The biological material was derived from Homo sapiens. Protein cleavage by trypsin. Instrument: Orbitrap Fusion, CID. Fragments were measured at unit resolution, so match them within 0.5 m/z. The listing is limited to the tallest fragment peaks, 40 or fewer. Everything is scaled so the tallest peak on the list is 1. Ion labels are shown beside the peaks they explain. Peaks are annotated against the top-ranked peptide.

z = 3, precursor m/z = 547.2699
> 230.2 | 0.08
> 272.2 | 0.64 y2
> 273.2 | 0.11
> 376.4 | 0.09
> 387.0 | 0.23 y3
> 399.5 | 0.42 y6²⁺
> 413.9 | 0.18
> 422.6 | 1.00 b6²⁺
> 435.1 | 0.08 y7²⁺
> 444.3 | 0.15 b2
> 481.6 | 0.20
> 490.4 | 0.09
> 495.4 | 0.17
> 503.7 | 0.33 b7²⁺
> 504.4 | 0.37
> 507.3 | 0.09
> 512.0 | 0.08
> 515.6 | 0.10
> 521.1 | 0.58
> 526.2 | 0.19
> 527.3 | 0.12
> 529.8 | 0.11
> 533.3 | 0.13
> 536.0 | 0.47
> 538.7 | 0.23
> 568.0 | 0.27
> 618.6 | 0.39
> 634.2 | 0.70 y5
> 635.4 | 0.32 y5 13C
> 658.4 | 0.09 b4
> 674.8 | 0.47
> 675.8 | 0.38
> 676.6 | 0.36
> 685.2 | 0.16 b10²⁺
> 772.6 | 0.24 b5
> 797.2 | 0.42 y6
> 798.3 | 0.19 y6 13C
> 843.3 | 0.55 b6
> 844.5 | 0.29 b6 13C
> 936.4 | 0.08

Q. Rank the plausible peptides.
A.
#1 (+229.16)-TLVDNAYSC(+57.02)DPR, probability 0.99

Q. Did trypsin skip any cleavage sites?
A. Zero.

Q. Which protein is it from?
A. DnaJ homolog subfamily C member 2 (DNAJC2, Q99543), residues 268 to 279.